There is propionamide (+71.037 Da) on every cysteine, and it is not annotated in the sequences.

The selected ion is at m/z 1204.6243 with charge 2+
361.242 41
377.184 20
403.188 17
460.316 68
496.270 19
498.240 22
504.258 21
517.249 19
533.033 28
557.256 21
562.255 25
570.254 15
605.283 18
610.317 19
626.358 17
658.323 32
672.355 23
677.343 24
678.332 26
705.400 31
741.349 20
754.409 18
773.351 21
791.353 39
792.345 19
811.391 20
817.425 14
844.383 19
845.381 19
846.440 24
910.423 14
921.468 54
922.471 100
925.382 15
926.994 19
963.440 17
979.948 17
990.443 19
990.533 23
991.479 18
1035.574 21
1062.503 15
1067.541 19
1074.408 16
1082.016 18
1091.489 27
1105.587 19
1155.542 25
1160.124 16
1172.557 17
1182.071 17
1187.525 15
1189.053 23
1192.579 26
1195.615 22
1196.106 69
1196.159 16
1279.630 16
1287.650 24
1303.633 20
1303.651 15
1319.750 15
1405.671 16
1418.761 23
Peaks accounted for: 361.24 [y3+] | 460.32 [y4+] | 705.40 [y6+] | 921.47 [y8+] | 1105.59 [y10+] | 377.18 [b3+] | 605.28 [b5+] | 791.35 [b7+] | 990.44 [b9+] | 1091.49 [b10+] | 1303.65 [b12+] | 817.43 [y7-NH3+] | 658.32 [b6-H2O+] | 773.35 [b7-H2O+] | 844.38 [b8-H2O+] | 845.38 [b8-NH3+] | 1172.56 [b11-H2O+] | 1195.62 [parent-H2O++] | 1196.11 [parent-NH3++]
Sequence: QTFDLADAQTVLALSECAVTLK
Estimated confidence: probable
Not ruled out: none in contention
Modifications: only the fixed ones; Calculated monoisotopic mass: 2407.2305 Da; Precursor error: +1.5 ppm; Matched intensity: 37%; Backbone bonds with an ion: 10 of 21; From protein: Exportin-T (XPOT, O43592); Order taken from the database: Q1-F3, D4-L5, A6-D7, A8-Q9, V11-L12, A13-L14, S15-E16, C17-A18, T20-K22

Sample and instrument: Sample origin: Homo sapiens. Experimental condition: material: cerebral cortex; clinical group: chronic traumatic encephalopathy; extract: sarkosyl-insoluble fraction. Proteins were subjected to digestion with trypsin. Instrument of acquisition: timsTOF Pro.